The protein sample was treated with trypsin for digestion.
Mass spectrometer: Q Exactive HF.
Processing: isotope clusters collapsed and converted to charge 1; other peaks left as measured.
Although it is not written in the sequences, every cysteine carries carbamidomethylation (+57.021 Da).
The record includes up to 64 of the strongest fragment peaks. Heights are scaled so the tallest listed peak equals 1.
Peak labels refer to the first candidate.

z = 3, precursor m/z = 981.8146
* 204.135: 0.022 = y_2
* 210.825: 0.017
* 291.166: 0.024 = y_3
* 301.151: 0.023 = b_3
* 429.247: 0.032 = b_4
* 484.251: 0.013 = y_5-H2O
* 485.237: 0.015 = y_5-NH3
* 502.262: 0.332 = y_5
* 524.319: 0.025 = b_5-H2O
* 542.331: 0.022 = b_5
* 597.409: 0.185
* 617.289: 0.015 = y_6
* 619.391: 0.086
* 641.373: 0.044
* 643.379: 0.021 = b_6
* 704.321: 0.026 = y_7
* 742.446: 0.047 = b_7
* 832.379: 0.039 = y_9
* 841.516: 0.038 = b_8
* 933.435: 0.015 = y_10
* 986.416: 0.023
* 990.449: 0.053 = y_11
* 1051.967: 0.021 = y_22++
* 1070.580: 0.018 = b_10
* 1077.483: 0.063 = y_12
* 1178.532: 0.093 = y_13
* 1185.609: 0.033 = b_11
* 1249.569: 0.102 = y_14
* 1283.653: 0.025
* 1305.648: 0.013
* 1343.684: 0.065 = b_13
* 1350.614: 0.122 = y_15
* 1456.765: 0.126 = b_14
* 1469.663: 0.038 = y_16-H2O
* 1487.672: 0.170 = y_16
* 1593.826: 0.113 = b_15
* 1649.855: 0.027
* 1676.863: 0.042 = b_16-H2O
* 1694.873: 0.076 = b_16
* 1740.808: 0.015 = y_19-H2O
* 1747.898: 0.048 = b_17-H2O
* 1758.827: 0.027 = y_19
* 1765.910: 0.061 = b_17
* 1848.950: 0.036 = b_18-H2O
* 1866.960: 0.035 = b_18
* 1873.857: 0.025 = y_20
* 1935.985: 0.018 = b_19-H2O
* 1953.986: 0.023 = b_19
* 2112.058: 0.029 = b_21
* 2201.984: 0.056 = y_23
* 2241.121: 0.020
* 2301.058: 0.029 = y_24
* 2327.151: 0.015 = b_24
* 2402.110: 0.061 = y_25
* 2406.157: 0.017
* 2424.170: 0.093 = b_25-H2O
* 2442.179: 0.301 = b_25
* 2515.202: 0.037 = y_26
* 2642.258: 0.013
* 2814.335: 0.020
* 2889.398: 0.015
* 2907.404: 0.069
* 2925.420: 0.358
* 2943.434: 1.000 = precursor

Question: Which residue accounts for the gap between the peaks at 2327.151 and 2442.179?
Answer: Delta = 115.028; match: aspartate (D) (residue mass 115.027).

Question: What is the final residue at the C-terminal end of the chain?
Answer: Lysine, i.e. K.

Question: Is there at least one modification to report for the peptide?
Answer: None.

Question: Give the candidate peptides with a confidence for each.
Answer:
1. KGDKLTVVNDDSAIHTATSGTGASDPNSGK: high